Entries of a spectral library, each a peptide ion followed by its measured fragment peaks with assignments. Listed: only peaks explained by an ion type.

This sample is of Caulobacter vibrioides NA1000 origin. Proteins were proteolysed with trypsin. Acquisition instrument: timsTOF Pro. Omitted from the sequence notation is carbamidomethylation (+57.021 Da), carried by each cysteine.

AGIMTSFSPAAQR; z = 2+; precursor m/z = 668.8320
373.192: 17.2 [b_4];
525.281: 21.1 [y_5-NH3];
539.263: 13.8 [y_10-H2O(2+)];
539.763: 23.0 [y_10-NH3(2+)];
542.299: 54.5 [y_5];
543.255: 10.6 [b_6-H2O];
629.336: 100.0 [y_6];
659.822: 20.7 [precursor-H2O(2+)];
776.400: 13.8 [y_7];
863.437: 65.3 [y_8];
964.487: 50.9 [y_9];
1095.516: 13.2 [y_10]
Certainty: 99%

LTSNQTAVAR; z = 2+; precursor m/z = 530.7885
284.160: 4.4 [b_3-H2O];
345.223: 6.5 [y_3];
415.210: 3.5 [y_8-NH3(2+)];
416.258: 17.5 [y_4];
465.241: 2.6 [y_9-H2O(2+)];
465.735: 5.8 [y_9-NH3(2+)];
517.307: 48.1 [y_5];
544.274: 4.3 [b_5];
645.365: 38.7 [y_6];
742.384: 5.0 [y_7-NH3];
759.409: 30.2 [y_7];
828.427: 15.1 [y_8-H2O];
846.441: 100.0 [y_8];
929.467: 9.0 [y_9-H2O];
947.486: 37.2 [y_9];
1060.571: 21.4 [precursor]
Certainty: 99%

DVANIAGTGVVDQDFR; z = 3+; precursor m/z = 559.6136
322.185: 10.9 [y_2];
400.180: 13.6 [b_4];
437.215: 9.0 [y_3];
468.242: 8.3 [y_8(2+)];
513.262: 6.1 [b_5];
565.273: 20.4 [y_4];
680.297: 96.8 [y_5];
779.368: 100.0 [y_6];
935.465: 19.4 [y_8];
1076.503: 6.4 [y_10-NH3]
Certainty: 99%

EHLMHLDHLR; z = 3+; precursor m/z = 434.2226
249.095: 48.1 [b_2-H2O];
362.183: 14.4 [b_3-H2O];
382.189: 29.7 [HLM internal];
391.212: 21.0 [y_9(3+)];
395.717: 40.7 [y_6(2+)];
425.263: 99.6 [y_3];
461.237: 21.2 [y_7(2+)];
493.226: 18.2 [b_4-H2O];
517.788: 15.7 [y_8(2+)];
522.278: 27.7 [y_4-H2O];
540.288: 97.0 [y_4];
630.277: 29.2 [b_5-H2O];
635.357: 15.0 [y_5-H2O];
653.376: 100.0 [y_5];
773.403: 33.7 [y_6-NH3];
921.474: 18.6 [y_7]
Certainty: 99%